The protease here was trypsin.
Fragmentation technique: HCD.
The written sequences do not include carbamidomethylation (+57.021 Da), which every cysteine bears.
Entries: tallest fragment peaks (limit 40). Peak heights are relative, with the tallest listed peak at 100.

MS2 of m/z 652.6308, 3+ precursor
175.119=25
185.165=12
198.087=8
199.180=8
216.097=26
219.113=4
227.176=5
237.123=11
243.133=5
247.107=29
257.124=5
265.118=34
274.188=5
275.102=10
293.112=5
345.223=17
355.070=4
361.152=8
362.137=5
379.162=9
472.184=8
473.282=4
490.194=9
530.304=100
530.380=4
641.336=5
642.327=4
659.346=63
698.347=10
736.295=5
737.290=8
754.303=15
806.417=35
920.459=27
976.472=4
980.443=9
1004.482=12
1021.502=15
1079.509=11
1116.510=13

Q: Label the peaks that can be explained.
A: {"y1": 175.119, "internal SQ-H2O": 198.087, "internal SQ": 216.097, "internal GQA": 257.124, "a2": 265.118, "y2": 274.188, "b2-H2O": 275.102, "b2": 293.112, "y3": 345.223, "internal YSQ-H2O": 361.152, "b3-H2O": 362.137, "internal YSQ": 379.162, "y4": 473.282, "b4-H2O": 490.194, "y5": 530.304, "y6-H2O": 641.336, "y6-NH3": 642.327, "y6": 659.346, "b6-H2O": 754.303, "y7": 806.417, "y8": 920.459, "y9-NH3": 1004.482, "y9": 1021.502}

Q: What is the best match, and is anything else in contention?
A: EYSQYTYTNFEGQAVR
Reliability: high

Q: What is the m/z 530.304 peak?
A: Peak at m/z 530.304, assigned y5: the last 5 residues (GQAVR), charge 1+.

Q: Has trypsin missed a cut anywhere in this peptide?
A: Missed cleavages: none.

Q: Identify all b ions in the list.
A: b2.

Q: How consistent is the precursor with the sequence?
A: The calculated m/z comes out at 652.6305, for an error of +0.4 ppm.